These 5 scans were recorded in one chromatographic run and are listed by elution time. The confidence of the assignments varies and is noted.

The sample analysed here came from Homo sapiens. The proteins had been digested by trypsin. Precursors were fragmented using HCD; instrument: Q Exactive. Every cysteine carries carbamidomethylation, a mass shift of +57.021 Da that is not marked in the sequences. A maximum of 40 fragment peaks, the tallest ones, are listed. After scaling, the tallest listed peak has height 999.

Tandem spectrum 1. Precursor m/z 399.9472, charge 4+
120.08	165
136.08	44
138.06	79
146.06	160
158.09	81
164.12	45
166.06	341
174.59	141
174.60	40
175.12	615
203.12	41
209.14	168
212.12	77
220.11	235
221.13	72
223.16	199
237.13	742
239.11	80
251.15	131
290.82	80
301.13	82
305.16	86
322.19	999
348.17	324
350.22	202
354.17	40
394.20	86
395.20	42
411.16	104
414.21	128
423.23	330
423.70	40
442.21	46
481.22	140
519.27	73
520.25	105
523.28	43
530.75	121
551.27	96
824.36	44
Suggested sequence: VHIYHHTGN[+0.9840]NTFR
Confidence: 0.85
Also possible: VHIYHHTGNN[+0.9840]TFR (prob. 0.10)
The site of the modification is ambiguous.
Fragment annotation, assuming the first: 175.12 y1 +R, 322.19 y2 +F, 423.23 y3 +T, 212.12 y3²⁺, 237.13 b2 +VH, 350.22 b3 +I, 394.20 b6²⁺ +YHH, 530.75 b9²⁺ +TGN[+0.9840], 354.17 b9³⁺, 158.09 y1-NH3, 305.16 y2-NH3, 203.12 y3-H2O²⁺, 519.27 y4-H2O, 520.25 y4-NH3, 209.14 a2, 223.16 int. HI-CO, 239.11 int. HT, 251.15 int. HI, 301.13 int. YH, 411.16 int. HTGN[+0.9840], 414.21 int. HIY, 551.27 int. HIYH, 120.08 F immonium, 136.08 Y immonium

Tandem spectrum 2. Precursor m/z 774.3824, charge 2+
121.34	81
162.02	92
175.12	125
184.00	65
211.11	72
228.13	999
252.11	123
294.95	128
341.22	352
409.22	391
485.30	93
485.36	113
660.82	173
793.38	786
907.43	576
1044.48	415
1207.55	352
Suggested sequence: VQIYHNPTAN[+0.9840]SFR
Confidence: 0.98
Fragment annotation: 175.12 y1 +R, 409.22 y3 +SF, 793.38 y7, 907.43 y8 +N, 1044.48 y9 +H, 1207.55 y10 +Y, 660.82 y11²⁺ +I, 228.13 b2 +VQ, 341.22 b3 +I, 211.11 b2-NH3, 252.11 int. HN

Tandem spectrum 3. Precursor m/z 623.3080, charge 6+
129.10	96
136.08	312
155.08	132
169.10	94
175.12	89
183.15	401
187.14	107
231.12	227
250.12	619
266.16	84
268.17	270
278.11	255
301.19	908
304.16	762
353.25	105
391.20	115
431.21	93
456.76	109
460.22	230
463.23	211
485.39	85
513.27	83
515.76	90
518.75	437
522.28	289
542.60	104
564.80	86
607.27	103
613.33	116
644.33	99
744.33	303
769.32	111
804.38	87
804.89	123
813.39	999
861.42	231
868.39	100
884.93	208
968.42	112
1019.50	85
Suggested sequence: KHPFYTSPAVVM[+15.9949]AHGEQPIPGLINYSHHSTDER isolated at M+3
Confidence: 0.85
Fragment annotation: 175.12 y1 +R, 304.16 y2 +E, 607.27 y5 +STD, 744.33 y6 +H, 968.42 y8 +SH, 813.39 y14²⁺, 542.60 y14³⁺, 266.16 b2 +KH, 861.42 b7, 431.21 b7²⁺, 564.80 b10²⁺ +PAV, 884.93 b16²⁺, 804.38 y14-H2O²⁺, 155.08 int. PG, 169.10 int. PA, 250.12 int. NY-CO, 268.17 int. PAV, 278.11 int. NY, 391.20 int. INY, 136.08 Y immonium

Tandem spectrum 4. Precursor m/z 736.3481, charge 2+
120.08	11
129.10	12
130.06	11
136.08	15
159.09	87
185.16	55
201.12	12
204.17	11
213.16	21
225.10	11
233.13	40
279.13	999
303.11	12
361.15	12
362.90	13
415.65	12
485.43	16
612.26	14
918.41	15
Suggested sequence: YSNEDTLSVALPY
Confidence: 0.40
Fragment annotation: 279.13 y2 +PY, 201.12 int. LS, 136.08 Y immonium

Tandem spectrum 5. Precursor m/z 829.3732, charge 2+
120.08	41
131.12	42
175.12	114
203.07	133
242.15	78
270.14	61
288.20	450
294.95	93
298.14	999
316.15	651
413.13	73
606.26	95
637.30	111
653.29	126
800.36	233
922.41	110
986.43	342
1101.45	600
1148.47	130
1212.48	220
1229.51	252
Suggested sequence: DSLLQDGEFSM[+31.9898]DLR
Confidence: 0.85
Fragment annotation: 175.12 y1 +R, 288.20 y2 +L, 653.29 y5 +SM[+31.9898]D, 800.36 y6 +F, 986.43 y8 +GE, 1101.45 y9 +D, 1229.51 y10 +Q, 203.07 b2 +DS, 316.15 b3 +L, 1212.48 y10-NH3, 606.26 y10-H2O²⁺, 298.14 b3-H2O, 242.15 int. LQ, 120.08 F immonium